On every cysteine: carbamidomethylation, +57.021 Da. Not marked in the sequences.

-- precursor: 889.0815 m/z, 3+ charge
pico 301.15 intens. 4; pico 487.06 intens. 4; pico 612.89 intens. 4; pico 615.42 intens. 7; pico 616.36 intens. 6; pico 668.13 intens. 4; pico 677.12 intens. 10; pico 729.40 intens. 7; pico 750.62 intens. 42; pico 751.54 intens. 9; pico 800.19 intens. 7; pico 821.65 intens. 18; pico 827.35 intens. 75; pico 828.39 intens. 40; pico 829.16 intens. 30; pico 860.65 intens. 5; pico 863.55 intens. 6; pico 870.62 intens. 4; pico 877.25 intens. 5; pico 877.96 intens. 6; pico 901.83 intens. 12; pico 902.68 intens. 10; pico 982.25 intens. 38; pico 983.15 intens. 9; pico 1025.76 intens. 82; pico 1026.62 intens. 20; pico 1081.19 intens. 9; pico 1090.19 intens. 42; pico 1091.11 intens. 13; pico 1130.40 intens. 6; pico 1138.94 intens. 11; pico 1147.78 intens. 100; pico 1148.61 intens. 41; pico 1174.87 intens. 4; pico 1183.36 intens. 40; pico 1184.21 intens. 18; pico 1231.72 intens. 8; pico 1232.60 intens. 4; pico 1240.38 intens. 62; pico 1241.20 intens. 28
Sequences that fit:
#1 SVNADESCFGVFQNMHINPFPVR (prob. 99%)
Modified residues: only the fixed ones
Formula: C117H173N33O35S2
Monoisotopic mass: 2664.2213 Da
Backbone bonds with an ion: 13 of 22
Source protein: Aminotransferase class I/classII large domain-containing protein (Tb10.70.4120, Q38BR5)
Position in protein: 24-46
Precursor neutral mass: 2664.223 Da
Labelled peaks: b3 = 301.15, b5 = 487.06, y10(2+) = 612.89, y5 = 615.42, y11(2+) = 677.12, y6 = 729.40, y12(2+) = 750.62, y13(2+) = 800.19, y21(3+) = 827.35, b8 = 863.55, y15(2+) = 901.83, y16(2+) = 982.25, y17(2+) = 1025.76, y18-18(2+) = 1081.19, y18(2+) = 1090.19, y19(2+) = 1147.78, y20(2+) = 1183.36, y21(2+) = 1240.38

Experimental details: The sample derives from Trypanosoma brucei brucei TREU927. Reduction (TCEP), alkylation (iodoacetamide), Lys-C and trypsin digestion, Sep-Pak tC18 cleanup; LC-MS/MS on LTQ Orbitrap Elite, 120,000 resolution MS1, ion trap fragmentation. Experimental condition: strain: TREU927; material: affinity-purified mitoribosomal small subunit assembly intermediate. Cleavage enzyme: trypsin. Recorded on LTQ Orbitrap Elite. Fragments were measured at unit resolution, so match them within 0.5 m/z.